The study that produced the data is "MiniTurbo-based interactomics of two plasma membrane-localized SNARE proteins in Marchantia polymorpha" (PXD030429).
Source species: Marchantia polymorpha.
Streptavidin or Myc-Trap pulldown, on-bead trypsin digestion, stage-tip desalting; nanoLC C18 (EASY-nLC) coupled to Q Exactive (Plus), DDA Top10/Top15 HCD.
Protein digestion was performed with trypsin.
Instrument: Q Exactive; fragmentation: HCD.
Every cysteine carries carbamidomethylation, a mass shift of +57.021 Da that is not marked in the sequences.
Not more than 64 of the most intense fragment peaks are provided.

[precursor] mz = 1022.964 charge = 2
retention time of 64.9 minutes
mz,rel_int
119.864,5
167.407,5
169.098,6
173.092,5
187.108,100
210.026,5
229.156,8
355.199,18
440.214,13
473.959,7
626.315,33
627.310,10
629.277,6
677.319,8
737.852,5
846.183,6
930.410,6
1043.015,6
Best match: AADLEEAETSVDSTPSSPAPA (confidence 0.90)
PTMs: none
Elemental formula: C84H133N21O38
Calculated mass: 2043.9120 Da
Bonds covered: 5 of 20
Protein's organism: Marchantia polymorpha
Residues the ladder does not order: A1-E6, A7-T9, S10-T14, P15-S17, P18-A19, P20-A21
Peak annotations: 169.10 y(2)-H2O | 187.11 y(2) | 355.20 y(4) | 440.21 internal PSSPA | 626.32 y(7) | 629.28 b(6) | 930.41 b(9)